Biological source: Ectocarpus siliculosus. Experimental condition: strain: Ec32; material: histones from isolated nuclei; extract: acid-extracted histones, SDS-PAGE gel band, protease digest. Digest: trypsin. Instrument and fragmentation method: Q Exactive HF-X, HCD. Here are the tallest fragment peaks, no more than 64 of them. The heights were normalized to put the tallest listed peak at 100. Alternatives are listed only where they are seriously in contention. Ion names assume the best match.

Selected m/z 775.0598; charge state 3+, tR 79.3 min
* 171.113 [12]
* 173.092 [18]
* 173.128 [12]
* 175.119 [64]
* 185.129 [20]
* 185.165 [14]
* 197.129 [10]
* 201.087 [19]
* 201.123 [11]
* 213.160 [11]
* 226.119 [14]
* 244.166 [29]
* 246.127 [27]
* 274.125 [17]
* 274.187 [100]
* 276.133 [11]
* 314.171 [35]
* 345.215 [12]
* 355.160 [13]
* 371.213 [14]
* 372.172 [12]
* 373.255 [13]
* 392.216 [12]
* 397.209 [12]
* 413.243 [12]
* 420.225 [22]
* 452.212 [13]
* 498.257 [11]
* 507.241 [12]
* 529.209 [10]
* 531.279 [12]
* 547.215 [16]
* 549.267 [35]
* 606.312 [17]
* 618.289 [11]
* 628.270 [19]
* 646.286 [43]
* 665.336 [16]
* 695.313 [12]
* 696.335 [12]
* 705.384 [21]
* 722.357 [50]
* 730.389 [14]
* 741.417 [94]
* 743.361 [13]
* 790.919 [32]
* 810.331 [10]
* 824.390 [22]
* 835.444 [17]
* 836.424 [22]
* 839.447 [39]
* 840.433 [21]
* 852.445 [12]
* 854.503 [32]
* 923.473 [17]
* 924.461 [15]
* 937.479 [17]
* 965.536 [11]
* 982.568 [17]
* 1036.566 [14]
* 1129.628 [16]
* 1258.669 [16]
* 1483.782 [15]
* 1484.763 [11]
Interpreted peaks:
244.17  y2
345.22  y3
531.28  y5
741.42  y7
371.21  y7++
854.50  y8
982.57  y9
1129.63  y10
1258.67  y11
1483.78  y13
790.92  y14++
839.45  y15++
274.13  b2
547.22  b5
646.29  b6
314.17  y6-NH3++
965.54  y9-NH3
937.48  y17-H2O++
529.21  b5-H2O
628.27  b6-H2O
246.13  a2
618.29  a6
355.16  internal PQE
397.21  internal PLAD
420.23  internal PPPQ
452.21  internal PPQE
498.26  internal PLADT
549.27  internal PPPQE
696.34  internal PPPQEF
Rank 1: C[Propionamide]VGTDVPPPQEFQLPLADTPK
Chance of being right: 75%
Measured neutral mass: 2322.158 Da